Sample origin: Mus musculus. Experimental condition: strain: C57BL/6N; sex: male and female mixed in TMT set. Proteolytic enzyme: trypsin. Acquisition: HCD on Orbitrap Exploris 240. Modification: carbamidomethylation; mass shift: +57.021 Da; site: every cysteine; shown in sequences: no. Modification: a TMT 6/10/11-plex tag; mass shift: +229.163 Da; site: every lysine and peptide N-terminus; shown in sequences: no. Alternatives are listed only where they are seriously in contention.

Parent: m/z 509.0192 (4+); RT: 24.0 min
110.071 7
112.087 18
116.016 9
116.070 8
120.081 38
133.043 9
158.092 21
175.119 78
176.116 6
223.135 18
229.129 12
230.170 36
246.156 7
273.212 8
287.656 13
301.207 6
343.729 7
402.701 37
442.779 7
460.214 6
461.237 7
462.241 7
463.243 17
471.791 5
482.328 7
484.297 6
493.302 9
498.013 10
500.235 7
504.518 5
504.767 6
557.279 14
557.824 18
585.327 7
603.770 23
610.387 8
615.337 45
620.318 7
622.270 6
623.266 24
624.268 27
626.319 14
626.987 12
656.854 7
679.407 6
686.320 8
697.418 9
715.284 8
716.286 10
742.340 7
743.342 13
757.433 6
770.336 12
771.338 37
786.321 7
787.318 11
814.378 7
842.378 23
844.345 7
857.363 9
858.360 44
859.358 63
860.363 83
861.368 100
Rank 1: RLQSIGTEN[Deamidated]TEENRR (99%)
Molecular formula: C79[13C]4H142N27[15N]O31 | Mass error: -1.1 ppm | Share of listed intensity explained: 36% | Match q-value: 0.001 | Residues whose order the peaks leave open: R1-I5, T10-E11, N13-R14
Annotation: imm R-NH3 112.087, y_1-NH3+ 158.092, y_1+ 175.119, y_3++ 223.135, intact tag 230.170, y_4++ 287.656, y_6++ 402.701, b_6++ 442.779, y_7++ 460.214, b_2-NH3+ 482.328, b_7-H2O++ 484.297, b_7++ 493.302, precursor-H2O++++ 504.518, precursor-NH3++++ 504.767, y_4-NH3+ 557.279, b_8++ 557.824, y_10++ 603.770, b_3-NH3+ 610.387, b_9++ 615.337, b_14+++ 620.318, b_10-H2O++ 656.854, y_5-NH3+ 686.320, b_4-NH3+ 697.418